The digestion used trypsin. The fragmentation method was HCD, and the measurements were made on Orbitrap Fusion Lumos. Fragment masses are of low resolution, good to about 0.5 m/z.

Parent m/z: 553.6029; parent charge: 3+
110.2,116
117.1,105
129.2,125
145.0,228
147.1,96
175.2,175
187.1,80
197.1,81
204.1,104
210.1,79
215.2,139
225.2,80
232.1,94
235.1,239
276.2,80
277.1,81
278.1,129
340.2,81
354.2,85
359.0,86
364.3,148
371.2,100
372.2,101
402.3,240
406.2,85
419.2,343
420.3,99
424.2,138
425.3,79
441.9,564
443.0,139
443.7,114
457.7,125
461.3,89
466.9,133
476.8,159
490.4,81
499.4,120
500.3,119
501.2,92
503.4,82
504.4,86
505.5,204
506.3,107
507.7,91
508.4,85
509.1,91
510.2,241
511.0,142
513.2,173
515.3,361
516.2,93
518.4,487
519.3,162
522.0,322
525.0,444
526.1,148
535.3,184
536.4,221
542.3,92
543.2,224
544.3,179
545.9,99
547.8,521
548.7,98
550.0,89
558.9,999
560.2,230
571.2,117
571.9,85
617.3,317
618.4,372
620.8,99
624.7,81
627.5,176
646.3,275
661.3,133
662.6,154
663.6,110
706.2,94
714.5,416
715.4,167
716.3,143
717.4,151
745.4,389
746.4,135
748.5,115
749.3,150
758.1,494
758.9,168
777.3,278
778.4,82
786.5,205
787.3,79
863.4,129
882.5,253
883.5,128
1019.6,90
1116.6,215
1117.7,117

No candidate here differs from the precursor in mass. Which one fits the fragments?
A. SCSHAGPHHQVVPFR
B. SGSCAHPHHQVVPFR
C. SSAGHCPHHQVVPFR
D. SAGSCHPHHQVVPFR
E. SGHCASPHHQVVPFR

Choice B (SGSCAHPHHQVVPFR). Match counts for b and y ions: 20 for A, 26 for B, 19 for C, 21 for D and 21 for E.

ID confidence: very strong, 99%
Peaks accounted for: Imm-H = 110.2, a2 = 117.1, b2 = 145.0, y1 = 175.2, a3 = 204.1, y3++ = 210.1, b3 = 232.1, y3-NH3 = 402.3, b5 = 406.2, y3 = 419.2, y3 isotope = 420.3, y7++ = 441.9, b9++ = 457.7, y8++ = 510.2, y4 = 518.4, y4 isotope = 519.3, b10++ = 522.0, y14+++ = 525.0, b6 = 543.2, p-H2O+++ = 547.8, y9++ = 558.9, b11++ = 571.2, y5 = 617.3, b12++ = 620.8, y10++ = 627.5, y12++ = 714.5, y6 = 745.4, y6 isotope = 746.4, y13++ = 758.1, b8 = 777.3, b8 isotope = 778.4, y14++ = 786.5, y7 = 882.5, y7 isotope = 883.5, y8 = 1019.6, y9 = 1116.6, y9 isotope = 1117.7